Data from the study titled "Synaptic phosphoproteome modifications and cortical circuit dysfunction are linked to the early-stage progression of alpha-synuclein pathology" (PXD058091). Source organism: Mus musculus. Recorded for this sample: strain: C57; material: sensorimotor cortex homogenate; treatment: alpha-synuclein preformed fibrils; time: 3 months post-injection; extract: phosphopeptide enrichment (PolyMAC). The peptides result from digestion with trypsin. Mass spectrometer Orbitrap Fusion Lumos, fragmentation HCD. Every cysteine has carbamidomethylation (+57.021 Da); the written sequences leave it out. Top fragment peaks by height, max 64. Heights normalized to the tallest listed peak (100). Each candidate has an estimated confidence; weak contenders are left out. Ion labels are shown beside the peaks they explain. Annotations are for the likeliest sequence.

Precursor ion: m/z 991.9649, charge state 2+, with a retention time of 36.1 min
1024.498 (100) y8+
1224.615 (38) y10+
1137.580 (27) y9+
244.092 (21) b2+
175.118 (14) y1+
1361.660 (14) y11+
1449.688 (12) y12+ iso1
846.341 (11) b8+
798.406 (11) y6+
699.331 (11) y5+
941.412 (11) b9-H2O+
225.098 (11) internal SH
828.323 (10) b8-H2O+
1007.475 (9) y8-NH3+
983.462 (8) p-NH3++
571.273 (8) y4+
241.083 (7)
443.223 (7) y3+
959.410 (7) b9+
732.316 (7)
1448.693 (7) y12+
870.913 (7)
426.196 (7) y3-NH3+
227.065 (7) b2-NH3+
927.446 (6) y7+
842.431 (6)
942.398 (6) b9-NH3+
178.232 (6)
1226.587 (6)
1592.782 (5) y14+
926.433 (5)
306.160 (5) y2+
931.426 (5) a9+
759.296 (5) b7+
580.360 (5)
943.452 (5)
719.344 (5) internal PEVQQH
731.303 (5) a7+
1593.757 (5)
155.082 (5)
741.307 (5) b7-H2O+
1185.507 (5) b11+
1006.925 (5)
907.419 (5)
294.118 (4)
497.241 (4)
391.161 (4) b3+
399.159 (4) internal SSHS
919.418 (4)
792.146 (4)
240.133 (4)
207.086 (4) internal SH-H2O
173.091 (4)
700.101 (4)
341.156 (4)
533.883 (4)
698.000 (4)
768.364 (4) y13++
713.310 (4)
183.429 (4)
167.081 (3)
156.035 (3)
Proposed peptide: DQFGSSHSLPEVQQHMR
Posterior probability: 99%
Formula: C83H127N27O28S; Calculated monoisotopic mass: 1981.9065 Da; Mass error: +4.4 ppm; Cleavages seen: 15 of 16; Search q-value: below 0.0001; Source protein: Protein piccolo (Pclo, Q9QYX7); Location: 4318-4334; Residues the ladder does not order: D1-Q2